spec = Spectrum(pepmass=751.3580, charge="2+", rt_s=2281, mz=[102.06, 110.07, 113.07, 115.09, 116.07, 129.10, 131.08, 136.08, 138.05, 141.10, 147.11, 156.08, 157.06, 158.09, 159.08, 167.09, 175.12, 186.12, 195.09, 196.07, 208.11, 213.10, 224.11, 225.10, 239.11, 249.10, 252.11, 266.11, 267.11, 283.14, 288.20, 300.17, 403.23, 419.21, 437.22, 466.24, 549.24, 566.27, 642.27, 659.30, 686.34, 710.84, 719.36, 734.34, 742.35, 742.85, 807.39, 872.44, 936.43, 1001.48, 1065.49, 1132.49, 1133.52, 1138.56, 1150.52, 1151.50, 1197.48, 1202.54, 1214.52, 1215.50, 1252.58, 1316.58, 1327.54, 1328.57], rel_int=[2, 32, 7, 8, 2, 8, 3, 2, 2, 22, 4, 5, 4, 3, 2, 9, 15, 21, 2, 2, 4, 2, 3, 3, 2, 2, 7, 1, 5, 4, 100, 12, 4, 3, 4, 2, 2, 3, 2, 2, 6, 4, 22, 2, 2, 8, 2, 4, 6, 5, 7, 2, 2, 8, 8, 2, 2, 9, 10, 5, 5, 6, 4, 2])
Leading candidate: (cam)-KNHEEEM(ox)KDLR
Reliability: strong, 90%
Other possibilities: none
Theoretical neutral mass: 1500.6991 Da
Precursor error: +1.6 ppm
Bond coverage: 8 of 10
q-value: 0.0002
Species: Homo sapiens
Neutral mass: 1500.701 Da
Order taken from the database: E6-K8
Peak assignments: 175.12 y_1, 288.20 y_2, 403.23 y_3, 807.39 y_6, 936.43 y_7, 1065.49 y_8, 1202.54 y_9, 1316.58 y_10, 186.12 b_1, 300.17 b_2, 437.22 b_3, 566.27 b_4, 1214.52 b_9, 158.09 y_1-NH3, 872.44 y_7-CH4SO, 1252.58 y_10-CH4SO, 283.14 b_2-NH3, 419.21 b_3-H2O, 549.24 b_4-NH3, 1197.48 b_9-NH3, 719.36 p-CH4SO^2, 742.35 p-H2O^2, 742.85 p-NH3^2, 239.11 int HE-CO, 249.10 int HE-H2O, 267.11 int HE, 102.06 imm E, 110.07 imm H

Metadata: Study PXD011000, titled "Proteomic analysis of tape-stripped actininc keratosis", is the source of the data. The biological material was derived from Homo sapiens. Sample details: material: skin stratum corneum (tape strip); clinical group: normal skin. Enzyme used for proteolysis: trypsin. MS/MS on Q Exactive, fragmentation by HCD.